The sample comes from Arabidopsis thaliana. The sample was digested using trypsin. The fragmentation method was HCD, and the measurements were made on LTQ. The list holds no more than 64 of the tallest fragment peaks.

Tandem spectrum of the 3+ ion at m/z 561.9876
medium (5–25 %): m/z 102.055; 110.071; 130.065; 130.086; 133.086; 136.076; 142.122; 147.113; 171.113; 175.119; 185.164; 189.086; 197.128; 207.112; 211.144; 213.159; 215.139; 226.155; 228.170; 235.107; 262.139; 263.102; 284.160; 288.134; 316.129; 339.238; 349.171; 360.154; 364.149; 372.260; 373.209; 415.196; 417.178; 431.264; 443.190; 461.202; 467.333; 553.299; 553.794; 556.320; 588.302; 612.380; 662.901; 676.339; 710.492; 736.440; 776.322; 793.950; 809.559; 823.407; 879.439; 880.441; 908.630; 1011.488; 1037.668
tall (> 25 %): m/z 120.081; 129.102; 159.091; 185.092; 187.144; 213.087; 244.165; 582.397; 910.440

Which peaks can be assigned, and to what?
y(1) +K at 147.113, y(2) +P at 244.165, y(3) +K at 372.260, y(5) +PL at 582.397, y(6) +K at 710.492, y(7) +V at 809.559, y(8) +V at 908.630, y(9) +E at 1037.668, y(10)^2 +W at 612.380, y(11)^2 +T at 662.901, y(12)^2 +F at 736.440, y(13)^2 +D at 793.950, b(2) +PD at 213.087, b(3) +F at 360.154, b(4) +T at 461.202, b(6) +WE at 776.322, y(1)-18 at 129.102, y(1)-17 at 130.086, y(2)-18 at 226.155, y(4)-18 at 467.333, b(4)-18 at 443.190, a(2) at 185.092, internal KPL at 339.238, internal DFT at 364.149, internal WEV at 415.196, internal TWE at 417.178, imm. E at 102.055, imm. F at 120.081, imm. W at 159.091

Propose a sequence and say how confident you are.
PDFTWEVVKPLKPK - 99%

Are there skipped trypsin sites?
None were missed.

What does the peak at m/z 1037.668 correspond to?
Peak at m/z 1037.668, assigned y(9): the last 9 residues (EVVKPLKPK), charge 1+.

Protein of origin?
S-adenosylmethionine synthase 3 (METK3, Q9SJL8), residues 376 to 389.

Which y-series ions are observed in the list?
y1, y2, y3, y5, y6, y7, y8, y9, y10, y11, y12 and y13.